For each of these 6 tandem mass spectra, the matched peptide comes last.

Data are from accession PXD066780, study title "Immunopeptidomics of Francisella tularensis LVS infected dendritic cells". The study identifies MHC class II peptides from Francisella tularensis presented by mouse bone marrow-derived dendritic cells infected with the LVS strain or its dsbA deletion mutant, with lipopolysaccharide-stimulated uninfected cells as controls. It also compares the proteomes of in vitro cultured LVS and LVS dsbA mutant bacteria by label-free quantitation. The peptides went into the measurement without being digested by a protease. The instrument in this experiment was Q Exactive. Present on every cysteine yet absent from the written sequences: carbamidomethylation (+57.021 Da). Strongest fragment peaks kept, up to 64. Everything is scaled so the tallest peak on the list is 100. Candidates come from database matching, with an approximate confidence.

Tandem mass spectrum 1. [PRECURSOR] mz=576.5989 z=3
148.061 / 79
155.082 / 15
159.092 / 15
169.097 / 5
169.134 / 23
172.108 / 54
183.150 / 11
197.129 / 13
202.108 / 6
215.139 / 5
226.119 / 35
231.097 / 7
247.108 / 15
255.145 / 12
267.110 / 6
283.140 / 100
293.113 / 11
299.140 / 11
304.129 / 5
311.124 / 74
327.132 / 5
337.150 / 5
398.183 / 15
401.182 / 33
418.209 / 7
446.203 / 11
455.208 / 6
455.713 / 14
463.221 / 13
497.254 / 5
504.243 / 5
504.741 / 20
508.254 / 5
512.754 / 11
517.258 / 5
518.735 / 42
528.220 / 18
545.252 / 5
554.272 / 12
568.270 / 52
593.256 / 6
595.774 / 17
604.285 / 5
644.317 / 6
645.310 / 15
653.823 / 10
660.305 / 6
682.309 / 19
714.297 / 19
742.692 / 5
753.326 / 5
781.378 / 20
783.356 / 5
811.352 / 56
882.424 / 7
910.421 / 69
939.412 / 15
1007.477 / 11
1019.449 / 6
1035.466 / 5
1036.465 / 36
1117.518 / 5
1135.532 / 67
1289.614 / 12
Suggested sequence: VPWNFHEPQPGQYE
Chance of being right: 0.99
Alternatives: -
Ions assigned:
148.061 / 79 "y1"
155.082 / 15 "internal PG"
159.092 / 15 "imm. W"
169.097 / 5 "unassigned"
169.134 / 23 "a2"
172.108 / 54 "unassigned"
183.150 / 11 "unassigned"
197.129 / 13 "b2"
202.108 / 6 "unassigned"
215.139 / 5 "unassigned"
226.119 / 35 "internal PQ"
231.097 / 7 "unassigned"
247.108 / 15 "unassigned"
255.145 / 12 "unassigned"
267.110 / 6 "internal HE"
283.140 / 100 "internal QPG"
293.113 / 11 "y2-H2O"
299.140 / 11 "unassigned"
304.129 / 5 "unassigned"
311.124 / 74 "y2"
327.132 / 5 "unassigned"
337.150 / 5 "unassigned"
398.183 / 15 "internal PWN"
401.182 / 33 "unassigned"
418.209 / 7 "unassigned"
446.203 / 11 "internal PGQY"
455.208 / 6 "unassigned"
455.713 / 14 "b7 2+"
463.221 / 13 "unassigned"
497.254 / 5 "b4"
504.243 / 5 "b8 2+"
504.741 / 20 "unassigned"
508.254 / 5 "internal PQPGQ"
512.754 / 11 "unassigned"
517.258 / 5 "unassigned"
518.735 / 42 "unassigned"
528.220 / 18 "internal NFHE"
545.252 / 5 "internal PWNF"
554.272 / 12 "unassigned"
568.270 / 52 "b9 2+"
593.256 / 6 "y5"
595.774 / 17 "unassigned"
604.285 / 5 "unassigned"
644.317 / 6 "b5"
645.310 / 15 "b11 2+"
653.823 / 10 "unassigned"
660.305 / 6 "unassigned"
682.309 / 19 "internal PWNFH"
714.297 / 19 "unassigned"
742.692 / 5 "unassigned"
753.326 / 5 "unassigned"
781.378 / 20 "b6"
783.356 / 5 "unassigned"
811.352 / 56 "internal PWNFHE"
882.424 / 7 "a7"
910.421 / 69 "b7"
939.412 / 15 "unassigned"
1007.477 / 11 "b8"
1019.449 / 6 "unassigned"
1035.466 / 5 "unassigned"
1036.465 / 36 "unassigned"
1117.518 / 5 "b9-H2O"
1135.532 / 67 "b9"
1289.614 / 12 "b11"

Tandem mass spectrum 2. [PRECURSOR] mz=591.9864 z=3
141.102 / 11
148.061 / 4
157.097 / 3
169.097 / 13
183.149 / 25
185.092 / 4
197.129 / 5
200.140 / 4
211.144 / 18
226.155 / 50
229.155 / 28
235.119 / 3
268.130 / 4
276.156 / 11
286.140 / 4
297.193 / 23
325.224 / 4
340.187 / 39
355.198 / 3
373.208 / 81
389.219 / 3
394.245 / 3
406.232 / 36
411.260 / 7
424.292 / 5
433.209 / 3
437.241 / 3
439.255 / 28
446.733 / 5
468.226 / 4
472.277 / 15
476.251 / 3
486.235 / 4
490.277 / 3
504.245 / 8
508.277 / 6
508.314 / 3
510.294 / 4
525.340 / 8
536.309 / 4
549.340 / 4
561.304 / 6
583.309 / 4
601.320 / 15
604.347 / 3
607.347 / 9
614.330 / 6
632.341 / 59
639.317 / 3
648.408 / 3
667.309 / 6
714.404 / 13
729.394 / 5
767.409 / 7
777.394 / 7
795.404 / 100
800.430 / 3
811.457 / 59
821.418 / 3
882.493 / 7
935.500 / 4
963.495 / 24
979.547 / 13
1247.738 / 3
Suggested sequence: KPSTFAYPAPLEVPKE
Chance of being right: 0.99
Alternatives: -
Ions assigned:
141.102 / 11 "internal PA-CO"
148.061 / 4 "y1"
157.097 / 3 "b3 2+"
169.097 / 13 "internal PA"
183.149 / 25 "internal PL-CO"
185.092 / 4 "internal PS"
197.129 / 5 "internal VP"
200.140 / 4 "unassigned"
211.144 / 18 "internal PL"
226.155 / 50 "b2"
229.155 / 28 "unassigned"
235.119 / 3 "unassigned"
268.130 / 4 "internal PST-H2O"
276.156 / 11 "y2"
286.140 / 4 "internal PST"
297.193 / 23 "unassigned"
325.224 / 4 "internal VPK"
340.187 / 39 "internal PLE"
355.198 / 3 "y3-H2O"
373.208 / 81 "y3"
389.219 / 3 "unassigned"
394.245 / 3 "unassigned"
406.232 / 36 "y7 2+"
411.260 / 7 "unassigned"
424.292 / 5 "unassigned"
433.209 / 3 "internal PSTF"
437.241 / 3 "unassigned"
439.255 / 28 "internal PLEV"
446.733 / 5 "b8 2+"
468.226 / 4 "unassigned"
472.277 / 15 "y4"
476.251 / 3 "unassigned"
486.235 / 4 "unassigned"
490.277 / 3 "y9 2+"
504.245 / 8 "internal PSTFA"
508.277 / 6 "internal PAPLE"
508.314 / 3 "unassigned"
510.294 / 4 "unassigned"
525.340 / 8 "unassigned"
536.309 / 4 "internal PLEVP"
549.340 / 4 "unassigned"
561.304 / 6 "b5"
583.309 / 4 "y5-H2O"
601.320 / 15 "y5"
604.347 / 3 "a6"
607.347 / 9 "internal PAPLEV"
614.330 / 6 "b6-H2O"
632.341 / 59 "b6"
639.317 / 3 "unassigned"
648.408 / 3 "unassigned"
667.309 / 6 "internal PSTFAY"
714.404 / 13 "y6"
729.394 / 5 "unassigned"
767.409 / 7 "a7"
777.394 / 7 "b7-H2O"
795.404 / 100 "b7"
800.430 / 3 "unassigned"
811.457 / 59 "y7"
821.418 / 3 "unassigned"
882.493 / 7 "y8"
935.500 / 4 "a9"
963.495 / 24 "b9"
979.547 / 13 "y9"
1247.738 / 3 "unassigned"

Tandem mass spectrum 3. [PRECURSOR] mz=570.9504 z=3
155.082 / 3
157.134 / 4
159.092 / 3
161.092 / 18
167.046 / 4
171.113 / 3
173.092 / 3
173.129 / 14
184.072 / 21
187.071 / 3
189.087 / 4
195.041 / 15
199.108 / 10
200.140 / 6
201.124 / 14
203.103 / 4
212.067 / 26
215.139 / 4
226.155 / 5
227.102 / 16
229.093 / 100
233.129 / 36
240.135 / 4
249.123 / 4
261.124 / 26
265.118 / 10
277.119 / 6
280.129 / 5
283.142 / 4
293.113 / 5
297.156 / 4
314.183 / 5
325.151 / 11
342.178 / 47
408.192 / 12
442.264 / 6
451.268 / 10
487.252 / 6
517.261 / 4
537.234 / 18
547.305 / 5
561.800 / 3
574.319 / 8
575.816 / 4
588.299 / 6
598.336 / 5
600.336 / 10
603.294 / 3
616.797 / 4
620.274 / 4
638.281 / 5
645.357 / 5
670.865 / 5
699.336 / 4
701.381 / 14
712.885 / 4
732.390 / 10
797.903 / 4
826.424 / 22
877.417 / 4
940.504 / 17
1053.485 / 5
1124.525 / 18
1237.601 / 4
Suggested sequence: NNIPYFETSAKEAIN
Chance of being right: 0.90
Alternatives: -
Ions assigned:
155.082 / 3 "unassigned"
157.134 / 4 "unassigned"
159.092 / 3 "unassigned"
161.092 / 18 "unassigned"
167.046 / 4 "unassigned"
171.113 / 3 "unassigned"
173.092 / 3 "unassigned"
173.129 / 14 "unassigned"
184.072 / 21 "unassigned"
187.071 / 3 "unassigned"
189.087 / 4 "unassigned"
195.041 / 15 "unassigned"
199.108 / 10 "unassigned"
200.140 / 6 "unassigned"
201.124 / 14 "unassigned"
203.103 / 4 "unassigned"
212.067 / 26 "b2-NH3"
215.139 / 4 "unassigned"
226.155 / 5 "unassigned"
227.102 / 16 "unassigned"
229.093 / 100 "b2"
233.129 / 36 "unassigned"
240.135 / 4 "unassigned"
249.123 / 4 "unassigned"
261.124 / 26 "unassigned"
265.118 / 10 "unassigned"
277.119 / 6 "unassigned"
280.129 / 5 "unassigned"
283.142 / 4 "unassigned"
293.113 / 5 "unassigned"
297.156 / 4 "unassigned"
314.183 / 5 "a3"
325.151 / 11 "b3-NH3"
342.178 / 47 "b3"
408.192 / 12 "internal PYF"
442.264 / 6 "internal KEAI"
451.268 / 10 "unassigned"
487.252 / 6 "unassigned"
517.261 / 4 "unassigned"
537.234 / 18 "internal PYFE"
547.305 / 5 "unassigned"
561.800 / 3 "unassigned"
574.319 / 8 "y5"
575.816 / 4 "unassigned"
588.299 / 6 "unassigned"
598.336 / 5 "unassigned"
600.336 / 10 "unassigned"
603.294 / 3 "unassigned"
616.797 / 4 "unassigned"
620.274 / 4 "unassigned"
638.281 / 5 "internal PYFET"
645.357 / 5 "y6"
670.865 / 5 "unassigned"
699.336 / 4 "unassigned"
701.381 / 14 "unassigned"
712.885 / 4 "unassigned"
732.390 / 10 "y7"
797.903 / 4 "unassigned"
826.424 / 22 "unassigned"
877.417 / 4 "unassigned"
940.504 / 17 "unassigned"
1053.485 / 5 "unassigned"
1124.525 / 18 "unassigned"
1237.601 / 4 "unassigned"

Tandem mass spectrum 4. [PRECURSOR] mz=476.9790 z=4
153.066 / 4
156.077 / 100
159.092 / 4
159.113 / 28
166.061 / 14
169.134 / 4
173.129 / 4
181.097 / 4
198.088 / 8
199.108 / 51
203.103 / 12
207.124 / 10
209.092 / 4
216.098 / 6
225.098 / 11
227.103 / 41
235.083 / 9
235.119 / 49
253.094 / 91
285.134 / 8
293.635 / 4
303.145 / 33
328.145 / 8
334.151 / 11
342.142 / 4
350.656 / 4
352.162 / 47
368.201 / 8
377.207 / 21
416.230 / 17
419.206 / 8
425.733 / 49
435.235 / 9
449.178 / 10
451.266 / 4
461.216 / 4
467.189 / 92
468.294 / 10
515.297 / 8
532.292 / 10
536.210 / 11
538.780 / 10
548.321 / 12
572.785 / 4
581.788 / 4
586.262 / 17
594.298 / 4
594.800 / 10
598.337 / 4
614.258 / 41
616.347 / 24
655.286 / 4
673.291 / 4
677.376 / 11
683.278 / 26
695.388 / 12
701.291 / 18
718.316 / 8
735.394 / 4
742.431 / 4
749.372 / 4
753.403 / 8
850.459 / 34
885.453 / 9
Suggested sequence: DHVDFSQPEPHTVLFH
Chance of being right: 0.99
Alternatives: -
Ions assigned:
153.066 / 4 "unassigned"
156.077 / 100 "y1"
159.092 / 4 "unassigned"
159.113 / 28 "unassigned"
166.061 / 14 "unassigned"
169.134 / 4 "unassigned"
173.129 / 4 "unassigned"
181.097 / 4 "unassigned"
198.088 / 8 "internal SQ-H2O"
199.108 / 51 "internal PE-CO"
203.103 / 12 "unassigned"
207.124 / 10 "internal PH-CO"
209.092 / 4 "internal PE-H2O"
216.098 / 6 "internal SQ"
225.098 / 11 "a2"
227.103 / 41 "internal PE"
235.083 / 9 "b2-H2O"
235.119 / 49 "internal PH"
253.094 / 91 "b2"
285.134 / 8 "y2-H2O"
293.635 / 4 "unassigned"
303.145 / 33 "y2"
328.145 / 8 "unassigned"
334.151 / 11 "b3-H2O"
342.142 / 4 "b6-H2O 2+"
350.656 / 4 "unassigned"
352.162 / 47 "b3"
368.201 / 8 "y6-H2O 2+"
377.207 / 21 "y6 2+"
416.230 / 17 "y3"
419.206 / 8 "unassigned"
425.733 / 49 "y7 2+"
435.235 / 9 "internal PHTV"
449.178 / 10 "b4-H2O"
451.266 / 4 "internal HTVL"
461.216 / 4 "internal PEPH"
467.189 / 92 "b4"
468.294 / 10 "unassigned"
515.297 / 8 "y4"
532.292 / 10 "unassigned"
536.210 / 11 "unassigned"
538.780 / 10 "y9 2+"
548.321 / 12 "internal PHTVL"
572.785 / 4 "unassigned"
581.788 / 4 "unassigned"
586.262 / 17 "a5"
594.298 / 4 "y10-NH3 2+"
594.800 / 10 "unassigned"
598.337 / 4 "y5-H2O"
614.258 / 41 "b5"
616.347 / 24 "y5"
655.286 / 4 "unassigned"
673.291 / 4 "a6"
677.376 / 11 "unassigned"
683.278 / 26 "b6-H2O"
695.388 / 12 "internal PHTVLF"
701.291 / 18 "b6"
718.316 / 8 "unassigned"
735.394 / 4 "y6-H2O"
742.431 / 4 "unassigned"
749.372 / 4 "unassigned"
753.403 / 8 "y6"
850.459 / 34 "y7"
885.453 / 9 "unassigned"

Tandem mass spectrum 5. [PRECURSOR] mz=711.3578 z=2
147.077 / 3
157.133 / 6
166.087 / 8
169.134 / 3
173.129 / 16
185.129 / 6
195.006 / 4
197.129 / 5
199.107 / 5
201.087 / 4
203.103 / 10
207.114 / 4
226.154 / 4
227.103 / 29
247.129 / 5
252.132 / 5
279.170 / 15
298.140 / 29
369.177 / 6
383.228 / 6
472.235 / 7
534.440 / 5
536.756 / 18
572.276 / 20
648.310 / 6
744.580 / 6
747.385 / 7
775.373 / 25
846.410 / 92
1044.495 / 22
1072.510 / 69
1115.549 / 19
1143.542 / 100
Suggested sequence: VGGERFEAPEALF
Chance of being right: 0.99
Alternatives: -
Ions assigned:
147.077 / 3 "unassigned"
157.133 / 6 "internal AL-CO"
166.087 / 8 "y1"
169.134 / 3 "unassigned"
173.129 / 16 "unassigned"
185.129 / 6 "internal AL"
195.006 / 4 "unassigned"
197.129 / 5 "unassigned"
199.107 / 5 "internal PE-CO"
201.087 / 4 "internal EA"
203.103 / 10 "unassigned"
207.114 / 4 "unassigned"
226.154 / 4 "unassigned"
227.103 / 29 "internal PE"
247.129 / 5 "unassigned"
252.132 / 5 "unassigned"
279.170 / 15 "y2"
298.140 / 29 "internal EAP"
369.177 / 6 "internal APEA"
383.228 / 6 "unassigned"
472.235 / 7 "b9 2+"
534.440 / 5 "unassigned"
536.756 / 18 "b10 2+"
572.276 / 20 "b11 2+"
648.310 / 6 "unassigned"
744.580 / 6 "unassigned"
747.385 / 7 "unassigned"
775.373 / 25 "b7"
846.410 / 92 "b8"
1044.495 / 22 "unassigned"
1072.510 / 69 "b10"
1115.549 / 19 "a11"
1143.542 / 100 "b11"

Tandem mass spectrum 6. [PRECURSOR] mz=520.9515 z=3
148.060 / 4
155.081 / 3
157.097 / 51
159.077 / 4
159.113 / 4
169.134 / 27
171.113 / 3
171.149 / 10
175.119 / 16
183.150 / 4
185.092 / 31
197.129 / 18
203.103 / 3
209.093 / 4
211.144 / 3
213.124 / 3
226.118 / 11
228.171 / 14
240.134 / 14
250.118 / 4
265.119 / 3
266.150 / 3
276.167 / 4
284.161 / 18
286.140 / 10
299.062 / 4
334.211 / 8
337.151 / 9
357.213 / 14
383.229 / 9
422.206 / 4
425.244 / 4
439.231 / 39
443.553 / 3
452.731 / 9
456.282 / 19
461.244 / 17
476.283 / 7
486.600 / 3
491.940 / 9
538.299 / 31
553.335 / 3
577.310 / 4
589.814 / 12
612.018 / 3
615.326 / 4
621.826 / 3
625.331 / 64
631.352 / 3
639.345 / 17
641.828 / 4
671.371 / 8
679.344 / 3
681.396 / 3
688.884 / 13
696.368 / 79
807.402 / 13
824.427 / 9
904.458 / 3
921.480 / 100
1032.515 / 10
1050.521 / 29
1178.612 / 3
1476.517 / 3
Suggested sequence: SPVVKEPQASVYTR
Chance of being right: 0.99
Alternatives: -
Ions assigned:
148.060 / 4 "unassigned"
155.081 / 3 "unassigned"
157.097 / 51 "a2"
159.077 / 4 "internal AS"
159.113 / 4 "unassigned"
169.134 / 27 "internal PV-CO"
171.113 / 3 "unassigned"
171.149 / 10 "unassigned"
175.119 / 16 "y1"
183.150 / 4 "unassigned"
185.092 / 31 "b2"
197.129 / 18 "internal PV"
203.103 / 3 "unassigned"
209.093 / 4 "unassigned"
211.144 / 3 "unassigned"
213.124 / 3 "unassigned"
226.118 / 11 "internal PQ"
228.171 / 14 "internal VK"
240.134 / 14 "unassigned"
250.118 / 4 "unassigned"
265.119 / 3 "internal YT"
266.150 / 3 "b3-H2O"
276.167 / 4 "y2"
284.161 / 18 "b3"
286.140 / 10 "unassigned"
299.062 / 4 "unassigned"
334.211 / 8 "unassigned"
337.151 / 9 "unassigned"
357.213 / 14 "internal VKE"
383.229 / 9 "b4"
422.206 / 4 "y3-NH3"
425.244 / 4 "unassigned"
439.231 / 39 "y3"
443.553 / 3 "unassigned"
452.731 / 9 "y8-NH3 2+"
456.282 / 19 "internal VVKE"
461.244 / 17 "y8 2+"
476.283 / 7 "unassigned"
486.600 / 3 "unassigned"
491.940 / 9 "y13 3+"
538.299 / 31 "y4"
553.335 / 3 "internal PVVKE"
577.310 / 4 "unassigned"
589.814 / 12 "y10 2+"
612.018 / 3 "unassigned"
615.326 / 4 "unassigned"
621.826 / 3 "unassigned"
625.331 / 64 "y5"
631.352 / 3 "unassigned"
639.345 / 17 "y11 2+"
641.828 / 4 "unassigned"
671.371 / 8 "unassigned"
679.344 / 3 "y6-NH3"
681.396 / 3 "unassigned"
688.884 / 13 "y12 2+"
696.368 / 79 "y6"
807.402 / 13 "y7-NH3"
824.427 / 9 "y7"
904.458 / 3 "y8-NH3"
921.480 / 100 "y8"
1032.515 / 10 "y9-H2O"
1050.521 / 29 "y9"
1178.612 / 3 "y10"
1476.517 / 3 "unassigned"